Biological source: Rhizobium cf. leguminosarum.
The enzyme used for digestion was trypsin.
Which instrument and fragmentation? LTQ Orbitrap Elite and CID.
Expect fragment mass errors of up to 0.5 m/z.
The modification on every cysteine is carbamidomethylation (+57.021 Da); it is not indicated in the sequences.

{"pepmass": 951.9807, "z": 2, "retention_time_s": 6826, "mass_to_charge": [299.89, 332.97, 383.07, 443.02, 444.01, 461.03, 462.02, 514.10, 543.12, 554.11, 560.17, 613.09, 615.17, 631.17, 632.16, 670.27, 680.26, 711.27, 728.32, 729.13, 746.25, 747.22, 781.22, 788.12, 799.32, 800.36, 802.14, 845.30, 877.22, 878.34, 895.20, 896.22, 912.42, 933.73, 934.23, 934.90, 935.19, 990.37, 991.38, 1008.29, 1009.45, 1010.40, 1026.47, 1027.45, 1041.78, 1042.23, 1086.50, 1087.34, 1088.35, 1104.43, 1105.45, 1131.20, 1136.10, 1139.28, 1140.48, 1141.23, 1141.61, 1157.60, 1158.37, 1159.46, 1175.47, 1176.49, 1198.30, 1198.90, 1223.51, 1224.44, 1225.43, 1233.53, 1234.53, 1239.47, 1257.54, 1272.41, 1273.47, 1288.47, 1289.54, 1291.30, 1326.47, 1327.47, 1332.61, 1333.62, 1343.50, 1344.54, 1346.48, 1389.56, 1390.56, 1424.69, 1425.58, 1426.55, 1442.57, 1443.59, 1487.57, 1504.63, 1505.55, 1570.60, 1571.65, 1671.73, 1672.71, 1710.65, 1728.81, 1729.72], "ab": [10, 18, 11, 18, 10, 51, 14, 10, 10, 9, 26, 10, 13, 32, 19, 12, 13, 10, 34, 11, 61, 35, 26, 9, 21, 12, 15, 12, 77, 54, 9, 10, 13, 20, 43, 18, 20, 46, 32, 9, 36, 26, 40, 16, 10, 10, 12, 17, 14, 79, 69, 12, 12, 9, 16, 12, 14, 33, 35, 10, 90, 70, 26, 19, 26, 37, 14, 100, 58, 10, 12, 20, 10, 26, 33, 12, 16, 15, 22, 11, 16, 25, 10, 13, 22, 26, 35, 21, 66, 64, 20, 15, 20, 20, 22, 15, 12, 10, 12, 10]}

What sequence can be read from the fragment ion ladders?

The precursor is at m/z 951.9807, its charge is 2+, and its neutral mass is 1901.947 Da.

y-ion ladder, read starting at the C-terminus, from H2O plus a proton (19.018):
y? 332.97: +313.95 = a gap that fits K/Q + W (order open)
y? 461.03: +128.06 = K/Q
y? 560.17: +99.14 = V
y? 631.17: +71.00 = A
y? 746.25: +115.08 = D
y? 877.22: +130.97 = M
y? 990.37: +113.15 = L/I
y? 1104.43: +114.06 = N
y? 1175.47: +71.04 = A
y? 1288.47: +113.00 = L/I
y? 1389.56: +101.09 = T
y? 1504.63: +115.07 = D
Interval from the last y ion to the full peptide (MH+): 398.32 = a gap (residues unknown)

b ions in order from the N-terminus, measured from a proton (1.007):
b? 299.89: +298.88 = a gap that fits L/I + W (order open)
b? 514.10: +214.21 = a gap that fits D + V, or L/I + T (order open)
b? 615.17: +101.07 = T
b? 728.32: +113.15 = L/I
b? 799.32: +71.00 = A
b? 1026.47: +227.15 = a gap that fits A + R, or K/Q + V, or L/I + N (order open)
b? 1157.60: +131.13 = M
b? 1272.41: +114.81 = D
b? 1343.50: +71.09 = A
b? 1442.57: +99.07 = V
b? 1570.60: +128.03 = K/Q
b? 1671.73: +101.13 = T
b? 1728.81: +57.08 = G
Gap between the last b ion and the whole peptide (MH+, less water): 156.13 = R

Between the cleavages of b 299.89 and y 1504.63, by the precursor mass: 99.44 = V

Sequence with mass gaps: (298.88 Da)VDTLANLMDAV(K/Q)TGR. I and L are not distinguished.

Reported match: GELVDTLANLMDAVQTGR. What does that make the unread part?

GEL accounts for the 298.88 gap (calc. 299.148).
Peptide mass: 1901.952 Da (calculated).

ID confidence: 0.99
Fragment matches: y3 +TGR (332.97); y4 +Q (461.03); y5 +V (560.17); y6 +A (631.17); y7 +D (746.25); y8 +M (877.22); y9 +L (990.37); y10 +N (1104.43); y11 +A (1175.47); y12 +L (1288.47); y13 +T (1389.56); y14 +D (1504.63); b3 +GEL (299.89); b5 +VD (514.10); b6 +T (615.17); b7 +L (728.32); b8 +A (799.32); b10 +NL (1026.47); b11 +M (1157.60); b12 +D (1272.41); b13 +A (1343.50); b14 +V (1442.57); b15 +Q (1570.60); b16 +T (1671.73); b17 +G (1728.81); y14-NH3 (1487.57); b8-H2O (781.22); b10-NH3 (1009.45); b11-NH3 (1140.48); b13-NH3 (1326.47); b14-NH3 (1425.58); b17-H2O (1710.65); y4 iso1 (462.02); b7 iso1 (729.13); y7 iso1 (747.22); b8 iso1 (800.36); y8 iso1 (878.34); y9 iso1 (991.38); b10-NH3 iso1 (1010.40); b10 iso1 (1027.45); y10 iso1 (1105.45); y11 iso1 (1176.49); b12 iso1 (1273.47); b13-NH3 iso1 (1327.47); b14-NH3 iso1 (1426.55); b14 iso1 (1443.59); b15 iso1 (1571.65); b16 iso1 (1672.71); b17 iso1 (1729.72)